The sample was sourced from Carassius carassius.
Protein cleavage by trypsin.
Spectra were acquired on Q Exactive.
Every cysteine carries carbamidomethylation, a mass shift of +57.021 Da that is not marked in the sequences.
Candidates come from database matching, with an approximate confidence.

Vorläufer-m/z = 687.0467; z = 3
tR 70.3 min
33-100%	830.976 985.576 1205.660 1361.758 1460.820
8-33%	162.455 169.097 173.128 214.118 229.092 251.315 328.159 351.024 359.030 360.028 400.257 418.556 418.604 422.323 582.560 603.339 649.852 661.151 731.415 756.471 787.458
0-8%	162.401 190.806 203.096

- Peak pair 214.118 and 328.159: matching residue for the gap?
  Gap 114.041: asparagine (N), residue mass 114.043.

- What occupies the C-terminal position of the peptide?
  Lysine, symbol K.

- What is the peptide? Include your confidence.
  VNNASLVGVGYTQSLRPGVK (99%)

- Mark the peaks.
  y4 (400.26) | y7 (756.47) | y9 (985.58) | y11 (1205.66) | y11++ (603.34) | y13 (1361.76) | y14 (1460.82) | y15++ (787.46) | y16++ (830.98) | b2 (214.12) | b3 (328.16) | NN internal (229.09)

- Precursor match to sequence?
  Calc. m/z 687.0480, error -1.9 ppm.

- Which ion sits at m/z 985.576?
  That peak, m/z 985.576, is y9: the last 9 residues (TQSLRPGVK), charge 1+.